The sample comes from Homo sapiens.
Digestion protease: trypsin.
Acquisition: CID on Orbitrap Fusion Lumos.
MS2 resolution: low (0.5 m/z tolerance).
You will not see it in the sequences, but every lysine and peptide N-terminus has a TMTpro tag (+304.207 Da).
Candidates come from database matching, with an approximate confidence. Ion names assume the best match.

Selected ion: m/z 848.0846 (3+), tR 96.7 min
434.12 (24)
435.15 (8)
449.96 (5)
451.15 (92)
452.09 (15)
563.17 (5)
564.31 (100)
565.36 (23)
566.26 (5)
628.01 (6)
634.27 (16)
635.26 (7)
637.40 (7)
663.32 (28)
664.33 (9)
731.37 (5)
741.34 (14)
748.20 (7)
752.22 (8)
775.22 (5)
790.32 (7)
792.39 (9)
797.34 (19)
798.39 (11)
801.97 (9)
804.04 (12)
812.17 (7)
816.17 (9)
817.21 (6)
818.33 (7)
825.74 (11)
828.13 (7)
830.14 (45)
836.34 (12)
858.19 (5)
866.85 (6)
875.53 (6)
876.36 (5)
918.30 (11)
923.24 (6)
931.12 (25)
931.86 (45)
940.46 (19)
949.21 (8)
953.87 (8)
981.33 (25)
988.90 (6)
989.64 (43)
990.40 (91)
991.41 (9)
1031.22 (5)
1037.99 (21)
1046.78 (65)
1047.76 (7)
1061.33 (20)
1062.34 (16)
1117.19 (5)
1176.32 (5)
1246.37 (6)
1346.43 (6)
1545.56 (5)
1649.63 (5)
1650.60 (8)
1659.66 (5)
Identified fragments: 564.31 is y2; 451.15 is y1; 990.40 is b14^2+; 1046.78 is b15^2+; 931.86 is b13-H2O^2+ or b13-NH3^2+; 663.32 is y3; 981.33 is b14-H2O^2+ or b14-NH3^2+; 434.12 is b1; 565.36 is y2 iso1; 1061.33 is b6; 940.46 is b13^2+; 797.34 is b4; 1062.34 is b6 iso1; 634.27 is b3; 452.09 is y1 iso1; 741.34 is y10^2+; 798.39 is b4 iso1; 825.74 is b11^2+; 792.39 is y4; 664.33 is y3 iso1; 816.17 is b11-H2O^2+; 752.22 is b10-H2O^2+ or b10-NH3^2+; 435.15 is b1 iso1; 635.26 is b3 iso1; 866.85 is b12-H2O^2+; 875.53 is y5-H2O; 1649.63 is b11
Shortlist:
1. ETVYC[Trioxidation]LNDDDETEVLK [0.85]
Formula: C95[13C]14H174N20[15N]4O42S
Theoretical neutral mass: 2541.2289 Da
Error: +1.2 ppm
Matched intensity: 66%
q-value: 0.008
From protein: X-ray repair cross-complementing protein 5 (XRCC5, P13010)
Protein's organism: Homo sapiens
Stretches of unproven order: T2-V3, C5-L6, N7-E11